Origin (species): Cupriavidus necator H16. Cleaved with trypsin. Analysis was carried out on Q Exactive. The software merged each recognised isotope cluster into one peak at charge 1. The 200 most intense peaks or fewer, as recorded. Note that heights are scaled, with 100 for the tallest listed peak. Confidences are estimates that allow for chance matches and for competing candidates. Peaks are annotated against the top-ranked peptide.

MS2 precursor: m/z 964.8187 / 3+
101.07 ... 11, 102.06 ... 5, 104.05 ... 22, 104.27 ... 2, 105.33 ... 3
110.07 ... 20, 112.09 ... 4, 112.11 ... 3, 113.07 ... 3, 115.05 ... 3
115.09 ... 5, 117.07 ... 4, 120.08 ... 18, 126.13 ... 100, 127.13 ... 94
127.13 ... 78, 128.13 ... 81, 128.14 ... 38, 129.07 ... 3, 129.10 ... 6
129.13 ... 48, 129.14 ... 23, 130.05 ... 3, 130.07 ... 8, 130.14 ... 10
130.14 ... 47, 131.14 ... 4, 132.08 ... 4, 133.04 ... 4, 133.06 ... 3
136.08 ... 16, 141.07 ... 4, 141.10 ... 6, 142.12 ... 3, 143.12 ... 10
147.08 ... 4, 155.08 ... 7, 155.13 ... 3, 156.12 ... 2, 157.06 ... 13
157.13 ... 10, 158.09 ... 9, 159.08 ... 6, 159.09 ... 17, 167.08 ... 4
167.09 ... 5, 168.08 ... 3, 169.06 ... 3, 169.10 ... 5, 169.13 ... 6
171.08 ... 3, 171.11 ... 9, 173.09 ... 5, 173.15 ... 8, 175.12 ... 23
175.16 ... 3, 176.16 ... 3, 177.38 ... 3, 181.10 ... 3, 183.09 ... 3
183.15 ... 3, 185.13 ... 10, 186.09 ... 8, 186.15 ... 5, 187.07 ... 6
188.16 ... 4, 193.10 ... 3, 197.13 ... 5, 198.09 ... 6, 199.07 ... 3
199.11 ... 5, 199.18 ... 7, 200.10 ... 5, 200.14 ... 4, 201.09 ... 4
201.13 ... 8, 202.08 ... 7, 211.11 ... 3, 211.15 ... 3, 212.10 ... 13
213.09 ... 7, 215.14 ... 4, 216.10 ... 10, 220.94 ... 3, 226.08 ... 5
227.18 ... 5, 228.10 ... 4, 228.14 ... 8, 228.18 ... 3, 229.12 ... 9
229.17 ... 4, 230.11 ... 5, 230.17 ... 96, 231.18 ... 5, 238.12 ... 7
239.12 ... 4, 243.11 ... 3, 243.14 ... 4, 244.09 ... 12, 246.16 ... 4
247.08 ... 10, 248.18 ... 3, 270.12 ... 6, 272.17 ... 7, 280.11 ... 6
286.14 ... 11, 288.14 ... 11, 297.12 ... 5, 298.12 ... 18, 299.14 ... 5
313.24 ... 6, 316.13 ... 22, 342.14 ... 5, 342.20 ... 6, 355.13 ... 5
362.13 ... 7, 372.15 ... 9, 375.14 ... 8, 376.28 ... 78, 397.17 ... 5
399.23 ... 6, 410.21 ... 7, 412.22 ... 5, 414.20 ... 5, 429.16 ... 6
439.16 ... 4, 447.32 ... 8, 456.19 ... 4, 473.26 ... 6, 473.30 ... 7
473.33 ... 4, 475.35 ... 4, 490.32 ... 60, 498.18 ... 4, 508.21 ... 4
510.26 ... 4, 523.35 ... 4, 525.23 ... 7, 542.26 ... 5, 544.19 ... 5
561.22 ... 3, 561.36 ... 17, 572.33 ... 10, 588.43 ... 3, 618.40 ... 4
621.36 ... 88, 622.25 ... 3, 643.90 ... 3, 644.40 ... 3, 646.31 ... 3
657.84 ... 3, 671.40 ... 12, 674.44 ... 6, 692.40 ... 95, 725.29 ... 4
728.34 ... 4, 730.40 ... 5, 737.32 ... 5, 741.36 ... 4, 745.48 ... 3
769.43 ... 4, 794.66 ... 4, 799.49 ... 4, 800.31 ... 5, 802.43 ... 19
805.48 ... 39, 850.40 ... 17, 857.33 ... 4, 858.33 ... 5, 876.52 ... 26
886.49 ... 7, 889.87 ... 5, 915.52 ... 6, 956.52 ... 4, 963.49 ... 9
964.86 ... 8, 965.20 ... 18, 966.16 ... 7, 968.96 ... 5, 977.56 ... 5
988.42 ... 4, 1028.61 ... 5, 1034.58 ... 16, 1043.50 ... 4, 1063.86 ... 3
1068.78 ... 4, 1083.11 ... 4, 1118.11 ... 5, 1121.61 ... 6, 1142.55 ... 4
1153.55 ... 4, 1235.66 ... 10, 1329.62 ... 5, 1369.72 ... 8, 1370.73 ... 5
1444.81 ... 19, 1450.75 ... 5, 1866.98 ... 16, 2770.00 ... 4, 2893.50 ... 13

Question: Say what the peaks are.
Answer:
y(1) 376.28
y(2) 490.32
y(3) 621.36
y(4) 692.40
y(5) 805.48
y(6) 876.52
y(7) 977.56
y(8) 1034.58
y(9) 1121.61
y(10) 1235.66
y(13) 1450.75
b(2) 316.13
b(8) 988.42
b(11) 1329.62
y(2)-NH3 473.30
y(16)-H2O^2+ 886.49
b(2)-H2O 298.12
b(3)-H2O 429.16
b(4)-H2O 544.19
b(6)-H2O 800.31
b(7)-H2O 857.33
a(1) 102.06
a(2) 288.14
internal GG 115.05
internal GT-H2O 141.07
internal GL-CO 143.12
internal TA-H2O 155.08
internal AL-CO 157.13
internal QG-CO 158.09
internal GT 159.08
internal GL 171.11
internal TA 173.09
internal AL 185.13
internal QG 186.09
internal TN-H2O 198.09
internal LL-CO 199.18
internal LD-CO 201.13
internal NS 202.08
internal GTA-H2O 212.10
internal TN 216.10
internal LL 227.18
internal LGG 228.14
internal LD 229.12
internal GTA 230.11
internal DQ 244.09
internal MD 247.08
internal GLD 286.14
internal LDL 342.20
internal DQQ 372.15
internal MDQ 375.14
internal GLDL 399.23
internal QGLD 414.20
internal WMDQ 561.22
immonium Q 101.07
immonium M 104.05
immonium W 159.09
whole tag 230.17
tag reporter 126.13
tag reporter 127.13
tag reporter 127.13
tag reporter 128.13
tag reporter 128.14
tag reporter 129.13
tag reporter 129.14
tag reporter 130.14
tag reporter 130.14
tag reporter 131.14
whole tag isotope 231.18

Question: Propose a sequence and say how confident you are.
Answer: EWMDQQGLDLLLGGTNSGTALAMNK(+229.16)
Estimated confidence: firm
Could also be: nothing close

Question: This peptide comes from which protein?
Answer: ABC transporter substrate-binding protein (H16_A3660, Q0K5K4), residues 91 to 115.

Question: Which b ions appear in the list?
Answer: b2, b8 and b11.

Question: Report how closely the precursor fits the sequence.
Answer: The theoretical m/z is 964.8193, which gives an error of -0.6 ppm.